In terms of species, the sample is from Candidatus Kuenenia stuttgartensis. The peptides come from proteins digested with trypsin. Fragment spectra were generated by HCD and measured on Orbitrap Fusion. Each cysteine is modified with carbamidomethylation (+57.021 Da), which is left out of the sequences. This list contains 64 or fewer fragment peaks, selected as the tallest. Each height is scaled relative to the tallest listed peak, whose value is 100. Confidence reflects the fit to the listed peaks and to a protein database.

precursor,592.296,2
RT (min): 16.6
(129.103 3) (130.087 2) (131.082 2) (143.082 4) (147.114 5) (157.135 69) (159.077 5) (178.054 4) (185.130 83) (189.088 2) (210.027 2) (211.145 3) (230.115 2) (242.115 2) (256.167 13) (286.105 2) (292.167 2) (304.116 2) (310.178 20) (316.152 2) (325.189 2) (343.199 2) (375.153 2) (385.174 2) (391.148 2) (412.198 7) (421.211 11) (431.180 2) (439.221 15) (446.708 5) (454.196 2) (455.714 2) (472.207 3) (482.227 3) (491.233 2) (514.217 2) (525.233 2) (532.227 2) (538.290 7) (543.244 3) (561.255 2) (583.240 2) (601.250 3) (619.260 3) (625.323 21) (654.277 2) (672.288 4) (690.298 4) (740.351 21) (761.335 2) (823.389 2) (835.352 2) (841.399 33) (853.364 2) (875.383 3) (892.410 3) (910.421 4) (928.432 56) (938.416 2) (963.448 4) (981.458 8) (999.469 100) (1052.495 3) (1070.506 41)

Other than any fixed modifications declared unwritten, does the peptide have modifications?
None.

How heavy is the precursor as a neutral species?
1182.577 Da; that is (m/z − 1.00728) times 2.

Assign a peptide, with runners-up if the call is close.
#1 LAASTDSVEYK, almost certain

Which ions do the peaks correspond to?
y1-18 at 129.103; y1-17 at 130.087; internal-AS-28 at 131.082; internal-AA at 143.082; y1 at 147.114; a2 at 157.135; internal-AS at 159.077; b2 at 185.130; internal-ST at 189.088; internal-AAS at 230.115; b3 at 256.167; internal-STD-18 at 286.105; y2-18 at 292.167; internal-STD at 304.116; y2 at 310.178; internal-SVE at 316.152; b4-18 at 325.189; b4 at 343.199; internal-ASTD at 375.153; internal-STDS at 391.148; y7-18^2 at 412.198; y3-18 at 421.211; internal-DSVE at 431.180; y3 at 439.221; y8-18^2 at 455.714; y9-18^2 at 491.233; y4 at 538.290; y5 at 625.323; y6 at 740.351; y7-18 at 823.389; y7 at 841.399; y8-18 at 910.421; y8 at 928.432; y9-18 at 981.458; y9 at 999.469; y10-18 at 1052.495; y10 at 1070.506

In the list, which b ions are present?
b2, b3 and b4.

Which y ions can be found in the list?
y1, y2, y3, y4, y5, y6, y7, y8, y9 and y10.

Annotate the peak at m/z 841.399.
What appears at m/z 841.399 is y7, namely the last 7 residues (TDSVEYK), charge 1+.

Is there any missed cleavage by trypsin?
No missed sites.